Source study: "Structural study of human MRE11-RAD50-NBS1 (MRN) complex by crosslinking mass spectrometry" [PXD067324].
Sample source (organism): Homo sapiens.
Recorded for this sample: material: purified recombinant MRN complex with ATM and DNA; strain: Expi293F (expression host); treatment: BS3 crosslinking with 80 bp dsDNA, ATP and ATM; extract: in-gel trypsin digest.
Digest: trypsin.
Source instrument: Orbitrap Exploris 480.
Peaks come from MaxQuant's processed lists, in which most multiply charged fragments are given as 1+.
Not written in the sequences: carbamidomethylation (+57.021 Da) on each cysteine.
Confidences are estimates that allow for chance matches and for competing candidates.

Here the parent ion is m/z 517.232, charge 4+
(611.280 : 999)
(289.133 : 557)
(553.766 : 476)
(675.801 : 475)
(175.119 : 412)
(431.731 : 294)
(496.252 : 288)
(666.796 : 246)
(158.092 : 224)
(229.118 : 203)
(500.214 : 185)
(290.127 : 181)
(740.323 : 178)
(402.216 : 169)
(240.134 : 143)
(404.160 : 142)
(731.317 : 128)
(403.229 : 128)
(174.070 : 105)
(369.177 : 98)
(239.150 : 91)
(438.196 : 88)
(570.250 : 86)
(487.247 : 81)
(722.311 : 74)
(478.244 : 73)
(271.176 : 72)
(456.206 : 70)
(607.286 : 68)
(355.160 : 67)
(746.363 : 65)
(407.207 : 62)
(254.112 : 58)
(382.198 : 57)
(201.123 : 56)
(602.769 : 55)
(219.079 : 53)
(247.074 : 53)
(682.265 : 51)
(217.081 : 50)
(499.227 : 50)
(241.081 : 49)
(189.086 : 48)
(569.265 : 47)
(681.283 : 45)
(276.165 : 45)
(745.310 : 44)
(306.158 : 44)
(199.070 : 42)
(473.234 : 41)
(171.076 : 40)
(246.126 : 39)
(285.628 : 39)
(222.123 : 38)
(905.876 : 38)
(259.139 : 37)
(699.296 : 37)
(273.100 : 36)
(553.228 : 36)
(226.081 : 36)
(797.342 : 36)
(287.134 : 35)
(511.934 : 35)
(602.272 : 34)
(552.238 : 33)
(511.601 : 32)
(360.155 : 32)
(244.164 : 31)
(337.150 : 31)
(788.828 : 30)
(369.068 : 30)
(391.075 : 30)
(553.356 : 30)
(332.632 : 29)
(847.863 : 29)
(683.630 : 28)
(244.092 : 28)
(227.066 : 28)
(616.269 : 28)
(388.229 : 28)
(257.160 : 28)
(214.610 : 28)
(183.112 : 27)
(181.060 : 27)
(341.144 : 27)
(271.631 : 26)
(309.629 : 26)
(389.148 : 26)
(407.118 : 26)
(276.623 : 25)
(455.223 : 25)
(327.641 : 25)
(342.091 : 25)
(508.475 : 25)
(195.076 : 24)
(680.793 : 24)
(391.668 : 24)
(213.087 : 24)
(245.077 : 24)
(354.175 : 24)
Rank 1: QKN[+0.9840]TNEEDDEVREAMTR
Chance of being right: 0.95
Modifications: deamidation on N3; Calculated monoisotopic mass: 2064.9018 Da; Share of listed intensity explained: 63%; Backbone bonds with an ion: 15 of 16; Organism: Homo sapiens; Observed mass: 2064.899 Da; Stretches of unproven order: Q1-K2
Annotation:
175.119,y1
276.165,y2
407.207,y3
478.244,y4
607.286,y5
382.198,y6++
431.731,y7++
496.252,y8++
553.766,y9++
611.280,y10++
675.801,y11++
740.323,y12++
797.342,y13++
847.863,y14++
257.160,b2
473.234,b4
158.092,y1-NH3
259.139,y2-NH3
746.363,y6-NH3
487.247,y8-H2O++
602.272,y10-H2O++
602.769,y10-NH3++
666.796,y11-H2O++
731.317,y12-H2O++
788.828,y13-NH3++
239.150,b2-H2O
240.134,b2-NH3
354.175,b3-H2O
355.160,b3-NH3
455.223,b4-H2O
456.206,b4-NH3
569.265,b5-H2O
570.250,b5-NH3
285.628,b5-NH3++
699.296,b6-NH3
189.086,N[+0.9840]T-CO internal
199.070,N[+0.9840]T-H2O internal
201.123,EV-CO internal
217.081,N[+0.9840]T internal
226.081,NE-H2O internal
227.066,ED-H2O internal
229.118,EV internal
244.092,NE internal
245.077,ED internal